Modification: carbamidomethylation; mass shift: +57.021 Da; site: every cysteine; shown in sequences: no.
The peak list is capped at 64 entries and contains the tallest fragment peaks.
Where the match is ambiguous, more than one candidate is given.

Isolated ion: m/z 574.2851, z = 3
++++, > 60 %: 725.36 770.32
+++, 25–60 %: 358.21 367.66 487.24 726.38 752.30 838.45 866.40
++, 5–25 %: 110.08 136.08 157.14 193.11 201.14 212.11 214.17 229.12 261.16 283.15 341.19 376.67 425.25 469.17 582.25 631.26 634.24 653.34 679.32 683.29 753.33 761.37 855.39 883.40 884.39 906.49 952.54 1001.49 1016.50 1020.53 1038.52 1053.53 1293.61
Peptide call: HSDELTSLLGYFPNK (confidence 99%)
PTMs: none
Chemical formula: C78H117N19O25
Calculated mass: 1719.8468 Da
Bonds covered: 8 of 14
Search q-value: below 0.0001
Species: Homo sapiens
Order not fixed by the main ion series: H1-E4, Y11-F12, P13-K15
Annotated peaks: {"immonium Y": 136.08, "y3": 358.21, "b7-H2O^2": 376.67, "b4": 469.17, "b5": 582.25, "b6": 683.29, "y6": 725.36, "b7": 770.32, "y7": 838.45, "b8": 883.40, "b10": 1053.53}

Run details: Sample from Homo sapiens. Experimental condition: strain: induced pluripotent stem cell line 606A1, passage 46; material: cell lysate. Protein cleavage by trypsin. Data acquired on TripleTOF 5600.